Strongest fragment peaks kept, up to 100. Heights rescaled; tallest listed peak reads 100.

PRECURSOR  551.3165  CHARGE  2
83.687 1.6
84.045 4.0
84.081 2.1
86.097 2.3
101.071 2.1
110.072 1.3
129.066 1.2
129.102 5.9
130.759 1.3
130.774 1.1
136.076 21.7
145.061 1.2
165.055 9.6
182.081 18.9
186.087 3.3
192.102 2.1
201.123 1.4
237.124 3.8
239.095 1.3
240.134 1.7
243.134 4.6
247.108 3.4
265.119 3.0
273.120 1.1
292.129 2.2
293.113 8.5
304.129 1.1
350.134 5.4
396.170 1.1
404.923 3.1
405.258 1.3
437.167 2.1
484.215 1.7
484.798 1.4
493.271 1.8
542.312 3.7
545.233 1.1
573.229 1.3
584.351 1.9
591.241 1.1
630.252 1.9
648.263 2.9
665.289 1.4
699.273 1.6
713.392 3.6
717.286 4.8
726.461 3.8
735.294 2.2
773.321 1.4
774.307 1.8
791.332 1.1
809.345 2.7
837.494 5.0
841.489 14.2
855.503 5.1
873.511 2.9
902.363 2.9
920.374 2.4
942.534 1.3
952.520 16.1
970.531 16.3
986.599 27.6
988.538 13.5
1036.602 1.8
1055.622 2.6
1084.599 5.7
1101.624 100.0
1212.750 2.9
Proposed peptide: DIRAKEKEL (firm, 99%)
Modifications: none
Molecular formula: C47H84N14O16
Monoisotopic mass: 1100.6190 Da
Precursor error: -0.5 ppm
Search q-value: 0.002
Taxon: Homo sapiens
Order not fixed by the main ion series: R3-K5
Fragment annotation: 873.51 -> y7, 986.60 -> y8, 584.35 -> b5, 713.39 -> b6, 841.49 -> b7, 970.53 -> b8, 243.13 -> y2-18, 855.50 -> y7-18, 484.80 -> y8-18^2+, 952.52 -> b8-18, 201.12 -> a2, 942.53 -> a8, 542.31 -> p-18^2+, 1101.62 -> p, 84.05 -> imm. E-18, 84.08 -> imm. K-17, 86.10 -> imm. L/I

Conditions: Derived from Homo sapiens. The peptides were measured without protease digestion. Spectra from orbitrap.